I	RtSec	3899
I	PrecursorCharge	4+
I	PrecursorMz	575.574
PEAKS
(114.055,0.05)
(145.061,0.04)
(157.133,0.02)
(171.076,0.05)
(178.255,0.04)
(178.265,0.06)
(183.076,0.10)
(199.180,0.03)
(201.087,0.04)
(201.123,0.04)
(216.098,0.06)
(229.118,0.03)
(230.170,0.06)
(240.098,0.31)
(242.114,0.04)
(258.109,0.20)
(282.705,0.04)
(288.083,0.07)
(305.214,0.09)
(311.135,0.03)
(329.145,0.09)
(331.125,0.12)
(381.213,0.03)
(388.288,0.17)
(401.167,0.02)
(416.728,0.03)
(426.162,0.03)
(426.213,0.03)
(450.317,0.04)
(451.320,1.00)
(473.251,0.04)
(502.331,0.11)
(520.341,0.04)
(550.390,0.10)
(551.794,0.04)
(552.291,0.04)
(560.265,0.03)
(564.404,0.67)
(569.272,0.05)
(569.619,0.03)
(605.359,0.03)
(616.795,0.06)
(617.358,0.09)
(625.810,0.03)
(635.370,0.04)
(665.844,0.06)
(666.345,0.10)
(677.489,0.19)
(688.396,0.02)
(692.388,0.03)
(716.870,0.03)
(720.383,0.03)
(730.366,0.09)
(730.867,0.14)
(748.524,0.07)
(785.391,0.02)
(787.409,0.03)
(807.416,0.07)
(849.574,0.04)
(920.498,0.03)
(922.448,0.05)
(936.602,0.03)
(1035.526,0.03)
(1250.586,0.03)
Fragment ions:
451.32 → y_1+
564.40 → y_2+
282.71 → y_2++
677.49 → y_3+
748.52 → y_4+
849.57 → y_5+
936.60 → y_6+
114.06 → b_1+
201.09 → b_2+
258.11 → b_3+
329.15 → b_4+
1250.59 → b_10+
183.08 → b_2-H2O+
240.10 → b_3-H2O+
311.14 → b_4-H2O+
426.16 → b_5-H2O+
473.25 → b_7-H2O++
616.80 → b_10-H2O++
145.06 → internal SG
201.12 → internal LS
216.10 → internal SGA
229.12 → internal DL
288.08 → internal GDD
331.13 → internal SGAD
401.17 → internal GDDL
502.33 → internal SK[TMTpro]-H2O
520.34 → internal SK[TMTpro]
605.36 → internal K[TMTpro]GD
617.36 → internal DSK[TMTpro]-H2O
635.37 → internal DSK[TMTpro]
692.39 → internal DSK[TMTpro]G
720.38 → internal K[TMTpro]GDD
305.21 → tag ion
Match: [Acetyl]-ASGADSK[TMTpro]GDDLSTAILK[TMTpro]
Posterior probability: 0.99
PTMs: acetylation on the N-terminus, a TMTpro tag on K7 and a TMTpro tag on K17
Intensity explained: 71%
Bonds covered: 11 of 16
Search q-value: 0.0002
Protein's organism: Mus musculus
Observed mass: 2298.267 Da
Residues whose order the peaks leave open: D5-D10

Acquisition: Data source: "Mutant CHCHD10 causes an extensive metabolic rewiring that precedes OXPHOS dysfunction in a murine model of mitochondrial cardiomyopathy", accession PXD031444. The sample material stems from Mus musculus. Conditions of this sample: material: heart. Enzymatic digestion was performed using trypsin. Peptides were fragmented with HCD and the spectra were recorded on Orbitrap Fusion Lumos.